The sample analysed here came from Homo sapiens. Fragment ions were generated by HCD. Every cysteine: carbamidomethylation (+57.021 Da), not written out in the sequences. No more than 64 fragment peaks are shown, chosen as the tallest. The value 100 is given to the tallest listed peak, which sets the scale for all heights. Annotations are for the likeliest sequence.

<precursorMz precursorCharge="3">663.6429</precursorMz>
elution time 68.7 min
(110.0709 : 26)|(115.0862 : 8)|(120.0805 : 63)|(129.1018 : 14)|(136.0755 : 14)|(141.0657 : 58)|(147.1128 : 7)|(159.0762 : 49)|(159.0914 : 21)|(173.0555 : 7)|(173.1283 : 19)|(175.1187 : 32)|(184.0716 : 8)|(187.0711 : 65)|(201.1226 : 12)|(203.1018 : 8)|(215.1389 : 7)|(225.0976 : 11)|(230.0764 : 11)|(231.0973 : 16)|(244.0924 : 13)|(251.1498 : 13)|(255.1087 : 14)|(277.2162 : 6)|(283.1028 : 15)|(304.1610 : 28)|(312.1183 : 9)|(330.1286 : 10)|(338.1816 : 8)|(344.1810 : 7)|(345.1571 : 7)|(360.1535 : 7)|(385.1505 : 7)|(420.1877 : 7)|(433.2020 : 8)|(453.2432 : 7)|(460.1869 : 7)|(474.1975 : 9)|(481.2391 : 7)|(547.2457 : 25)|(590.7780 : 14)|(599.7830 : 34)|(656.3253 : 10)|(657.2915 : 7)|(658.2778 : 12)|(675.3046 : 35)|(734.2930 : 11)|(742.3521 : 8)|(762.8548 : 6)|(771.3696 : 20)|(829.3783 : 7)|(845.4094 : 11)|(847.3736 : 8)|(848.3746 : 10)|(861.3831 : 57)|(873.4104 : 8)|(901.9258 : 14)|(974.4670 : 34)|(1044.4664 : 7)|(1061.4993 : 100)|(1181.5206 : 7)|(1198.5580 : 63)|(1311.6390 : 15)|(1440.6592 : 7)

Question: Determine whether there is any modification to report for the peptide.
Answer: No modifications to list.

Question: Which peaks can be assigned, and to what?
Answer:
imm. H 110.0709
imm. F 120.0805
a2 159.0762
imm. W 159.0914
int DG 173.0555
int SL-CO 173.1283
y1 175.1187
b2 187.0711
int SL 201.1226
int TE-CO 203.1018
int HS 225.0976
int DGG 230.0764
int TE 231.0973
b3 244.0924
int LH 251.1498
b4-H2O 283.1028
y2 304.1610
int LHS 338.1816
int TEL 344.1810
y3 433.2020
int TELH 481.2391
y4 547.2457
y9-H2O++ 590.7780
y9++ 599.7830
y10++ 656.3253
y5-H2O 657.2915
y5-NH3 658.2778
y5 675.3046
y12-NH3++ 762.8548
y12++ 771.3696
y6 861.3831
y14++ 873.4104
y15++ 901.9258
y7 974.4670
y8-NH3 1044.4664
y8 1061.4993
y9-NH3 1181.5206
y9 1198.5580
y10 1311.6390

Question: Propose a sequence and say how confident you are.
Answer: ADGGFTELHSLWQNEER
Confidence in the match: 99%

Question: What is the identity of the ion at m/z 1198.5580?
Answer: The ion at m/z 1198.5580 is y9, corresponding to the last 9 residues (HSLWQNEER), charge 1+.

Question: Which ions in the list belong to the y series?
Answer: y1, y2, y3, y4, y5, y6, y7, y8, y9, y10, y12, y14 and y15.

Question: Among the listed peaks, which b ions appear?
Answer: b2 and b3.

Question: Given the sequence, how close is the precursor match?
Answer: Calculated m/z: 663.6414; error: +2.2 ppm.